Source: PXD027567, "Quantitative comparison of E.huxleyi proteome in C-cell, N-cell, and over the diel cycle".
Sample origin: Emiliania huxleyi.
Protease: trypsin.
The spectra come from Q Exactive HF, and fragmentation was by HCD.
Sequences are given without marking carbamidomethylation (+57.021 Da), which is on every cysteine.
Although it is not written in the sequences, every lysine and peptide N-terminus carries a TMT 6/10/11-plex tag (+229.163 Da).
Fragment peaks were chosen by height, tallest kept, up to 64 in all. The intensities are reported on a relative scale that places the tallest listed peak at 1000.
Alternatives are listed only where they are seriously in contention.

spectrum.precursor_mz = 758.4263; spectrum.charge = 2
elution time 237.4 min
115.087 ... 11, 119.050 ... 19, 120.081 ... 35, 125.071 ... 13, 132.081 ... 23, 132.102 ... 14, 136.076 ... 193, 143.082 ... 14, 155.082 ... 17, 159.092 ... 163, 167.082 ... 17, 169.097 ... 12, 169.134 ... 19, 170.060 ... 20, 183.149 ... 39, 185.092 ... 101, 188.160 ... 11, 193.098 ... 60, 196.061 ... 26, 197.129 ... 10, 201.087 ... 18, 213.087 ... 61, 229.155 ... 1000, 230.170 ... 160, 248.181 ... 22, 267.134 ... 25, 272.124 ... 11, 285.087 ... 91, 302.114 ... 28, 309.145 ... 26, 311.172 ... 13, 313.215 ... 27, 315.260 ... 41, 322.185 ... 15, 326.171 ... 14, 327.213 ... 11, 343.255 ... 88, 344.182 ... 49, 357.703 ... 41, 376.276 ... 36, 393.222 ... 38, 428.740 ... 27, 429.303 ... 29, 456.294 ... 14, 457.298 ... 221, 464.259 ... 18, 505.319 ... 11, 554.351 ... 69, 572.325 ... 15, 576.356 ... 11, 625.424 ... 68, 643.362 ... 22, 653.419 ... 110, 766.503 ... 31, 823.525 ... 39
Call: LNPVIGYWDPL
Confidence: 0.70
Other candidates: LNPVLGYWDPL [0.25]
Observed mass: 1514.838 Da
Fragment ions for the first candidate:
y(1)	132.102
Y immonium	136.076
W immonium	159.092
internal-PV-CO	169.134
internal-DP-CO	185.092
internal-PV	197.129
internal-DP	213.087
y(2)	229.155
tag ion	230.170
internal-WD	302.114
internal-NPV	311.172
a(1)	315.260
y(3)-H2O	326.171
b(1)	343.255
y(3)	344.182
a(2)	429.303
b(2)	457.298
b(3)	554.351
a(4)	625.424
b(4)	653.419
b(5)	766.503
b(6)	823.525